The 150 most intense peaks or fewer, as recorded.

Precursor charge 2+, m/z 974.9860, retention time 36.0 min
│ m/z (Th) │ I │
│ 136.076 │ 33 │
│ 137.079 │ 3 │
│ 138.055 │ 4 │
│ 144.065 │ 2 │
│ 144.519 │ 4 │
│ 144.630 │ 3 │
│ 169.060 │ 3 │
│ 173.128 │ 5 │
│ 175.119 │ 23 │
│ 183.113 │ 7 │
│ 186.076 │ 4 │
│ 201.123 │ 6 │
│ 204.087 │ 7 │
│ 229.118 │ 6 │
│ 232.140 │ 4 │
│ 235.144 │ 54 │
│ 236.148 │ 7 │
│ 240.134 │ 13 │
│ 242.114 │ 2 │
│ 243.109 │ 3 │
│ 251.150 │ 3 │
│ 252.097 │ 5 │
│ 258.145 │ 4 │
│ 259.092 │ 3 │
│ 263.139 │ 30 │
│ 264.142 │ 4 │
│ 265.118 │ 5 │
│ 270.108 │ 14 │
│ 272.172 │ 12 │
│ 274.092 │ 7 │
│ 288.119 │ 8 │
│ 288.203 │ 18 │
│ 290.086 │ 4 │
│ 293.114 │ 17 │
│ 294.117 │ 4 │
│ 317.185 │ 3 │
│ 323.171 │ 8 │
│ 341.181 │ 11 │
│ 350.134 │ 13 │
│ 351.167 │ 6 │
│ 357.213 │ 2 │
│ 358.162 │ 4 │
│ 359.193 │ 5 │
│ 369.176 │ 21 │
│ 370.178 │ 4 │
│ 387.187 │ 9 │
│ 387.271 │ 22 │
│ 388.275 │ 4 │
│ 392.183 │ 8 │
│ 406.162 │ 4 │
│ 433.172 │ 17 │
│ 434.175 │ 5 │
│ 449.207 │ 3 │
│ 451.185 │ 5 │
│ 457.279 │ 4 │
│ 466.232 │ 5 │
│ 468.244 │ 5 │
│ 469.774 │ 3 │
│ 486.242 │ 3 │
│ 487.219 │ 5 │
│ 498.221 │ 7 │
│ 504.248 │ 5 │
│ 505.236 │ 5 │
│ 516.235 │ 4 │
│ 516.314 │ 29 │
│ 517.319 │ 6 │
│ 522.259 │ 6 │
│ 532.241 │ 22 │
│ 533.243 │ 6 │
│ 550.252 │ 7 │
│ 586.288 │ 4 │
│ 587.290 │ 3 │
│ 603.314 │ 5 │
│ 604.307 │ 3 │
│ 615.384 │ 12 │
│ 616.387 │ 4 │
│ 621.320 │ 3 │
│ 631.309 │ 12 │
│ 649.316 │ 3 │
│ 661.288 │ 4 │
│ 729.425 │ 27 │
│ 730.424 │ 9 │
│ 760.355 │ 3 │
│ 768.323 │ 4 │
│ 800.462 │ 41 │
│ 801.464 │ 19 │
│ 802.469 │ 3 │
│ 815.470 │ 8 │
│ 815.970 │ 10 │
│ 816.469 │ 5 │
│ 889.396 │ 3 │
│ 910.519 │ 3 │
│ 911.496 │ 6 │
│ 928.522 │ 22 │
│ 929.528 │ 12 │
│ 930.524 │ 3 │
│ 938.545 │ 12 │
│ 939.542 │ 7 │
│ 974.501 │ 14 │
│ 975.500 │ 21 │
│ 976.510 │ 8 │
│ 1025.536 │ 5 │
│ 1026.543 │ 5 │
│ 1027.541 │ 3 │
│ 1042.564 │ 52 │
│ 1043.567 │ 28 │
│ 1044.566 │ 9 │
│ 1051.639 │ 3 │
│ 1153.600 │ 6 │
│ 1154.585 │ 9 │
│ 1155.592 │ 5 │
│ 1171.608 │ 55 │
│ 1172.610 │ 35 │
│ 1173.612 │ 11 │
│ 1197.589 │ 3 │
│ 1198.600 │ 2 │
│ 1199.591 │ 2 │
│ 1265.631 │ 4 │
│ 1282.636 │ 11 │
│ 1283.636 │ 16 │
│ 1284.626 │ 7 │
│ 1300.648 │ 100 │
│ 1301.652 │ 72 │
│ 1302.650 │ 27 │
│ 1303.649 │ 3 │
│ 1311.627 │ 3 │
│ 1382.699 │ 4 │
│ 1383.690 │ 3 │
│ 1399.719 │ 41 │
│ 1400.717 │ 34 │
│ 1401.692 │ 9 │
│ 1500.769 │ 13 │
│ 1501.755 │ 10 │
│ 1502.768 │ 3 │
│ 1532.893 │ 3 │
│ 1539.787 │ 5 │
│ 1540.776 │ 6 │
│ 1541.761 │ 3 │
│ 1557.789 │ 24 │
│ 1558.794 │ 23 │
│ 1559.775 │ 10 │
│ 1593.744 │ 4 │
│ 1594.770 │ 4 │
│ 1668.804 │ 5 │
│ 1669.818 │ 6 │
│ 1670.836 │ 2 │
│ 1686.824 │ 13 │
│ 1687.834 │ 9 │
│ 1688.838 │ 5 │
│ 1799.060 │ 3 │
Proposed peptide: VYEGTVEENQANVEVLR
Certainty: 99%
Next best: none in contention
Mods: none
Elemental formula: C83H133N23O31
Precursor mass error: +1.9 ppm
Explained intensity: 76%
Bond coverage: 15 of 16
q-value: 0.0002
Order not fixed by the main ion series: V1-Y2
Matched peaks:
m/z 175.119: y1
m/z 288.203: y2
m/z 387.271: y3
m/z 516.314: y4
m/z 615.384: y5
m/z 729.425: y6
m/z 800.462: y7
m/z 928.522: y8
m/z 1042.564: y9
m/z 1171.608: y10
m/z 1300.648: y11
m/z 1399.719: y12
m/z 1500.769: y13
m/z 1557.789: y14
m/z 1686.824: y15
m/z 263.139: b2
m/z 392.183: b3
m/z 449.207: b4
m/z 550.252: b5
m/z 649.316: b6
m/z 910.519: y8-H2O
m/z 911.496: y8-NH3
m/z 1025.536: y9-NH3
m/z 1153.600: y10-H2O
m/z 1154.585: y10-NH3
m/z 1282.636: y11-H2O
m/z 1382.699: y12-NH3
m/z 1539.787: y14-H2O
m/z 1669.818: y15-NH3
m/z 532.241: b5-H2O
m/z 631.309: b6-H2O
m/z 760.355: b7-H2O
m/z 889.396: b8-H2O
m/z 235.144: a2
m/z 522.259: a5
m/z 621.320: a6
m/z 173.128: internal-TV-CO
m/z 183.113: internal-TV-H2O
m/z 201.123: internal-TV
m/z 229.118: internal-VE
m/z 240.134: internal-GTV-H2O
m/z 243.109: internal-NQ
m/z 258.145: internal-GTV
m/z 259.092: internal-EE
m/z 265.118: internal-YE-CO
m/z 270.108: internal-EGT-H2O
m/z 288.119: internal-EGT
m/z 293.114: internal-YE
m/z 350.134: internal-YEG
m/z 358.162: internal-VEE
m/z 387.187: internal-EGTV
m/z 451.185: internal-YEGT
m/z 136.076: imm Y
m/z 137.079: imm Y M+1
m/z 236.148: a2 M+1
m/z 264.142: b2 M+1
m/z 294.117: internal-YE M+1
m/z 388.275: y3 M+1
m/z 517.319: y4 M+1
m/z 533.243: b5-H2O M+1
m/z 616.387: y5 M+1
m/z 730.424: y6 M+1
m/z 801.464: y7 M+1
m/z 802.469: y7 M+2
m/z 929.528: y8 M+1
m/z 930.524: y8 M+2
m/z 1026.543: y9-NH3 M+1
m/z 1027.541: y9-NH3 M+2
m/z 1043.567: y9 M+1
m/z 1044.566: y9 M+2
m/z 1155.592: y10-NH3 M+1
m/z 1172.610: y10 M+1
m/z 1173.612: y10 M+2
m/z 1283.636: y11-H2O M+1
m/z 1301.652: y11 M+1
m/z 1302.650: y11 M+2
m/z 1303.649: y11 M+3
m/z 1383.690: y12-NH3 M+1
m/z 1400.717: y12 M+1
m/z 1558.794: y14 M+1
m/z 1687.834: y15 M+1
m/z 1688.838: y15 M+2

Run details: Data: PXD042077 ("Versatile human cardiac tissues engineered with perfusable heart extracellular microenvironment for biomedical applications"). Sample origin: Sus scrofa domesticus. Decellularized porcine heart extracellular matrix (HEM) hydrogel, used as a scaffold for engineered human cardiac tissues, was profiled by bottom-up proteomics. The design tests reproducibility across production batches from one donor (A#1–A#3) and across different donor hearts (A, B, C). The protease used was trypsin. Fragmentation by HCD; spectra measured on Q Exactive HF.